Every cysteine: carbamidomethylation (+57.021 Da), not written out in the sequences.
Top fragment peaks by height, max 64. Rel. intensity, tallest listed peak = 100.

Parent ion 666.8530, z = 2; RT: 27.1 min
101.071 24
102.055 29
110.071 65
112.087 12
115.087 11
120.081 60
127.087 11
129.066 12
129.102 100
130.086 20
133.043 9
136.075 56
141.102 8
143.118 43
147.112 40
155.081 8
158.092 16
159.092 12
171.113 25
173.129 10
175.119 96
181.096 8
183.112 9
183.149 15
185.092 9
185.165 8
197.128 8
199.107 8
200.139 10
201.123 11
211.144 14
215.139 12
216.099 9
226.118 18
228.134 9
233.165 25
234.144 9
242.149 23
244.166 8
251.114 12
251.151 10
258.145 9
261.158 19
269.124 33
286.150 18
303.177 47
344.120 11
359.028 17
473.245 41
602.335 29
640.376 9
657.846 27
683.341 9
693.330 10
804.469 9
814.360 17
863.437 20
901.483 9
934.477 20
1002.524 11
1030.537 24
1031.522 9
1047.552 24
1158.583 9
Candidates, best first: {"ERLAGLFNEQR": "99%"}
Modifications: none; Theoretical neutral mass: 1331.6946 Da; Precursor mass error: -2.4 ppm; Intensity explained: 40%; Cleavages seen: 8 of 10; Protein: Hypoxia up-regulated protein 1 (HYOU1, Q9Y4L1); Position in protein: 281-291; Observed mass: 1331.691 Da
Peak identities:
- 175.119: y1
- 120.081: imm F
- 303.177: y2
- 269.124: b2-NH3
- 602.335: y10 2+
- 102.055: a1
- 657.846: parent-H2O 2+
- 1047.552: y9
- 101.071: imm Q
- 1030.537: b9
- 242.149: int. LAG
- 863.437: y7
- 934.477: y8
- 286.150: b2
- 158.092: y1-NH3
- 112.087: imm R-NH3
- 693.330: y5
- 901.483: b8
- 1158.583: b10
- 640.376: b6

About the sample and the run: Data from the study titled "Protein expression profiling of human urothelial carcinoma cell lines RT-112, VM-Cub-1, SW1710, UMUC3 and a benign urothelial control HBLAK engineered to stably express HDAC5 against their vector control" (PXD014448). Taxon: Homo sapiens. Sample details: strain: HBLAK; material: cultured cells; genotype: empty vector control; health: benign urothelial; medium: CnT-Prime epithelial culture medium. The protein sample was treated with trypsin for digestion. Fragment spectra were generated by HCD and measured on Q Exactive.